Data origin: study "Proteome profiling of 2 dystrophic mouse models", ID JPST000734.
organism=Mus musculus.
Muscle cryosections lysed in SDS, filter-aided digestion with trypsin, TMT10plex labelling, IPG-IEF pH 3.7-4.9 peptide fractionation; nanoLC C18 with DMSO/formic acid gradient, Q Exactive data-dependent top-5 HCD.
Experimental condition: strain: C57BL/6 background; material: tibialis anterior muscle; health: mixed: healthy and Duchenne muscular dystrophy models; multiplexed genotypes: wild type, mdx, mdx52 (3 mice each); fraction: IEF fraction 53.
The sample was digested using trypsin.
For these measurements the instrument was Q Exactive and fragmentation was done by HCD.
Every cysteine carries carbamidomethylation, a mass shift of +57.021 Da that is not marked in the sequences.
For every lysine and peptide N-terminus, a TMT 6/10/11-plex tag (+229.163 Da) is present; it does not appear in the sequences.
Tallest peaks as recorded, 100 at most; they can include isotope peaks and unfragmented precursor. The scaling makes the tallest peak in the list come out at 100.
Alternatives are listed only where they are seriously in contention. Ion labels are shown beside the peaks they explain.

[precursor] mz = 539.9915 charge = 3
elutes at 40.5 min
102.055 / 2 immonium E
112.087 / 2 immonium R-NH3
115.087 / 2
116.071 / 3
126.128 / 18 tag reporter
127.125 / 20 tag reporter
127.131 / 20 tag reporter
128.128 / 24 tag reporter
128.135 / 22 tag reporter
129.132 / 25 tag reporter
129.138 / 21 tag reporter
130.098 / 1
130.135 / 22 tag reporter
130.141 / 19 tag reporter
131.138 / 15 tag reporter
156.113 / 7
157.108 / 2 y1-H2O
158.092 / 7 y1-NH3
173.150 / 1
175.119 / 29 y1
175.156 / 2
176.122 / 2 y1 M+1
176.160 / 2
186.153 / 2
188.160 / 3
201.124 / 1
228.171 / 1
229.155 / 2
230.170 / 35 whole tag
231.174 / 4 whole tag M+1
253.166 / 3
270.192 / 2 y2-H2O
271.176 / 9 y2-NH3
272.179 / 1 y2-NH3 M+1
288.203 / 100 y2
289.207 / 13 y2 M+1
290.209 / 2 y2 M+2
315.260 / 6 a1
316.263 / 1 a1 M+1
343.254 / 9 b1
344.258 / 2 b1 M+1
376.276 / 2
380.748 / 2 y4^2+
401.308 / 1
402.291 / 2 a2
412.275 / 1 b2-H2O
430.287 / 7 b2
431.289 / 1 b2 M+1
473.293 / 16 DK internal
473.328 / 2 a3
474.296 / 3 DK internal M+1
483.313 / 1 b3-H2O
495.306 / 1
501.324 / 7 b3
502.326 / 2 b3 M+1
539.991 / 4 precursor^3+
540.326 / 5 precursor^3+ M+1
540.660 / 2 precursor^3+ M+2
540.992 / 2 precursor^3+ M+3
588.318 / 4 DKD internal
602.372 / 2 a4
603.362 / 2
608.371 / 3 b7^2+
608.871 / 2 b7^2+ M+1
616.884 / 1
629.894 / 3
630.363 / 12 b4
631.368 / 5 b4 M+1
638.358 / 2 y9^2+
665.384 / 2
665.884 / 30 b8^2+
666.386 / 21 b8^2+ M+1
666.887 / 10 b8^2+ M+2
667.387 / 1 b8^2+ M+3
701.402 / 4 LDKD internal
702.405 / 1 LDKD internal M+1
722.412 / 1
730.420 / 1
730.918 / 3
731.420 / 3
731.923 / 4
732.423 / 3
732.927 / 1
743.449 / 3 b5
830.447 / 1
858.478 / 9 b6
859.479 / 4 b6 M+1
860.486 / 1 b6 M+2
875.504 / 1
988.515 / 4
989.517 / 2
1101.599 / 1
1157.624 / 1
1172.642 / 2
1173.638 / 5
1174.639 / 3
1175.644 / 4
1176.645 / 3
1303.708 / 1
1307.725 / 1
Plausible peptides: {"LSAELDKDLR": "99%"}
PTMs: only the fixed ones
Molecular formula: C65[13C]8H126N16[15N]2O22
Calculated mass: 1616.9503 Da
Share of listed intensity explained: 87%
Bond coverage: 9 of 9
Observed mass: 1616.953 Da
Order not fixed by the main ion series: none